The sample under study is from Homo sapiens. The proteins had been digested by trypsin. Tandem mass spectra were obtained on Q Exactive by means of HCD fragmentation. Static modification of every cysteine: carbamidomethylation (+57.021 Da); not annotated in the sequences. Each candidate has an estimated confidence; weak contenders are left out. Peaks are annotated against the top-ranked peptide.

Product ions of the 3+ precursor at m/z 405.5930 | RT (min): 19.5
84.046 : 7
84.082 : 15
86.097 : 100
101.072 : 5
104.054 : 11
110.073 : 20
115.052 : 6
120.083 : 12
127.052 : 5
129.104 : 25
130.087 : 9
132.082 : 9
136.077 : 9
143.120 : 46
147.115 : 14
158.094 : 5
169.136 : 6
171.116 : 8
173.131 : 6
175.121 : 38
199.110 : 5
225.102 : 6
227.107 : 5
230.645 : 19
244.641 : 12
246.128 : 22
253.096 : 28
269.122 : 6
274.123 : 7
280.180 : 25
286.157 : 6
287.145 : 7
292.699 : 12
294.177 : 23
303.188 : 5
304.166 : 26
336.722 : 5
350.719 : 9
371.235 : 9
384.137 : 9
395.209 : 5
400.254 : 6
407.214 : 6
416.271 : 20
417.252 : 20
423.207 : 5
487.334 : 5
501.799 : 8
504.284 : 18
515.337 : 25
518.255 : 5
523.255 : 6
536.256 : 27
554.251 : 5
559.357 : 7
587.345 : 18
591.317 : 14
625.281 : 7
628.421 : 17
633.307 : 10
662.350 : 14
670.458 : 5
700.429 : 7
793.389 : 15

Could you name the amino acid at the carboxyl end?
R, that is, arginine.

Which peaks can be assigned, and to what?
immonium L/I 86.097
y1 175.121
y4 515.337
b5++ 294.177
immonium H 110.073
y3 416.271
b5 587.345
y5 628.421
b4++ 244.641
b6++ 350.719
b6 700.429
immonium Q-NH3 84.046
y2-NH3 286.157
b7++ 400.254
y1-NH3 158.094
immonium Q 101.072

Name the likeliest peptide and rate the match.
  HRPPVIVLQR (prob. 99%)